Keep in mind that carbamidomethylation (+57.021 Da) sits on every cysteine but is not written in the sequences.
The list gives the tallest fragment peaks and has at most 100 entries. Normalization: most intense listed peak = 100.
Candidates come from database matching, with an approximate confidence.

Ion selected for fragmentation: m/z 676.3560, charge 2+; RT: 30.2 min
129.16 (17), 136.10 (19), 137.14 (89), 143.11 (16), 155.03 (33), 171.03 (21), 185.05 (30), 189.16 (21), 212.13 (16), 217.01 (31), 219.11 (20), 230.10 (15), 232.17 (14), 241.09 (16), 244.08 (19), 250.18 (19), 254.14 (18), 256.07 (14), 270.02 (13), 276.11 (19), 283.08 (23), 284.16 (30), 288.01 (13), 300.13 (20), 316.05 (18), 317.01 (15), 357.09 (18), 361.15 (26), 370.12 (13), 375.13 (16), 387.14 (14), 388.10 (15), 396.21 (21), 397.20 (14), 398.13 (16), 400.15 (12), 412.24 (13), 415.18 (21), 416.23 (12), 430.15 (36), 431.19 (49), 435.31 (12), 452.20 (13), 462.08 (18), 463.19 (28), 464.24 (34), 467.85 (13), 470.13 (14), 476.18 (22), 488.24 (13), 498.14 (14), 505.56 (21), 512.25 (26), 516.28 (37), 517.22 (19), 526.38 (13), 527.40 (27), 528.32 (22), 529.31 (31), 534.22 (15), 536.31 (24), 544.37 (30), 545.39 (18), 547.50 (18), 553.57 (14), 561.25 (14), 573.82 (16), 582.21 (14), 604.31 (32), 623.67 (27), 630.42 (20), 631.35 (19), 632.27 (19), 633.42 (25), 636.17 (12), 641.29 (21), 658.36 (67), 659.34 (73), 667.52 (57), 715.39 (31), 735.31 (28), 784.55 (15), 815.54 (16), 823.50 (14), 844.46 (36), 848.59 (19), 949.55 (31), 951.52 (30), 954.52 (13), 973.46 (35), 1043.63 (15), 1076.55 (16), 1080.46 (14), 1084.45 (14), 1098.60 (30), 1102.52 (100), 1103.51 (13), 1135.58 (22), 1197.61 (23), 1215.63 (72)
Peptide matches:
1. K(+8)LEEEGEQFVK(+8) (very high, 99%)
Modifications: a heavy SILAC label on K1 and a heavy SILAC label on K11
Chemical formula: C47[13C]12H94N10[15N]4O21
Theoretical neutral mass: 1350.7002 Da
Bonds covered: 10 of 10
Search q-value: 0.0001
Stretches of unproven order: none
Annotation: y9 1102.52 | y1-H2O 137.14 | y10 1215.63 | y5 658.36 | parent-H2O^2 667.52 | y7 844.46 | y8 973.46 | y1 155.03 | y4 529.31 | y6 715.39 | b9 1098.60 | b8 951.52 | b3-H2O 361.15 | b10 1197.61 | b2 250.18 | y2 254.14 | b2-H2O 232.17 | b9-H2O 1080.46 | y9 isotope 1103.51

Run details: The sample analysed here came from Homo sapiens. Recorded for this sample: strain: HEK293 Flp-In T-REx; material: whole cell lysate; medium: SILAC DMEM high glucose with 10% dialyzed FBS; time: 72 h after siRNA transfection; silac mix: TRABD siRNA versus non-targeting siRNA. Digestion of the proteins employed trypsin. For these measurements the instrument was Orbitrap Ascend and fragmentation was done by HCD. Expect fragment mass errors of up to 0.5 m/z.